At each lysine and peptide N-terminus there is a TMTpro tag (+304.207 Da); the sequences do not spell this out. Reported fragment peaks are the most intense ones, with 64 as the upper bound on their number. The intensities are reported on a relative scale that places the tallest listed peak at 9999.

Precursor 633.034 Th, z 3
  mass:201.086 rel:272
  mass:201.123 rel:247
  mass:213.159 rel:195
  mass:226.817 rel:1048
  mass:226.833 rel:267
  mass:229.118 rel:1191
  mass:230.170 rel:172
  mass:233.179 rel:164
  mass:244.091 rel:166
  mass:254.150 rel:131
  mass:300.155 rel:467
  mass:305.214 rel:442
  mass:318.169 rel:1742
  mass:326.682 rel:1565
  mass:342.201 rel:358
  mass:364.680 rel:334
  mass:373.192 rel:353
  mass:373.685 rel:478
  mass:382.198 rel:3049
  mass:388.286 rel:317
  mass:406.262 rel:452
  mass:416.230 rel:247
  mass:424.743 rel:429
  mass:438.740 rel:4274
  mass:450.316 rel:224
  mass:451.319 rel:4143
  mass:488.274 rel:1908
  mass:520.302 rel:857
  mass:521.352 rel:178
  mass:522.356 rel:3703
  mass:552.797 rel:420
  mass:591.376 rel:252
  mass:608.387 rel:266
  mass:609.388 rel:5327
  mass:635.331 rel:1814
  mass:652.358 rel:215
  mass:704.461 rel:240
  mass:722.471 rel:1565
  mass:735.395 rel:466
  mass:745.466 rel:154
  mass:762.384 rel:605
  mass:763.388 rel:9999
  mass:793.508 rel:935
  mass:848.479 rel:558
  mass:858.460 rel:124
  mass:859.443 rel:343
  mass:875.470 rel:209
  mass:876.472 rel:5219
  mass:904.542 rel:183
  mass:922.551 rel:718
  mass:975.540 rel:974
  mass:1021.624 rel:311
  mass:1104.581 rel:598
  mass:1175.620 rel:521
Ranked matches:
  TNDQIVEALSAK - firm
Modifications: only the fixed ones; Formula: C70[13C]14H143N17[15N]4O27; Calculated monoisotopic mass: 1896.0813 Da; Explained intensity: 69%; Backbone bonds with an ion: 11 of 11; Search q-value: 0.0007; From protein: Large ribosomal subunit protein bL12 (rplL, Q6MJ06); Species: Bdellovibrio bacteriovorus; Cleavage: one end was not made by the enzyme
Fragment annotation:
763.388  b4
609.388  y3
876.472  b5
451.319  y1
522.356  y2
635.331  b3
722.471  y4
229.118  internal-VE
975.540  b6
793.508  y5
520.302  b2
922.551  y6
1104.581  b7
848.479  a5
1175.620  b8
300.155  internal-VEA
735.395  a4
406.262  b1
305.214  whole tag
342.201  internal-IVE
859.443  b5-NH3
1021.624  y7
201.086  internal-EA
591.376  y3-H2O
201.123  internal-LS
704.461  y4-H2O
213.159  internal-IV
904.542  y6-H2O
244.091  internal-DQ
858.460  b5-H2O

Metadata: Digested with trypsin. These spectra were measured on Orbitrap Fusion Lumos.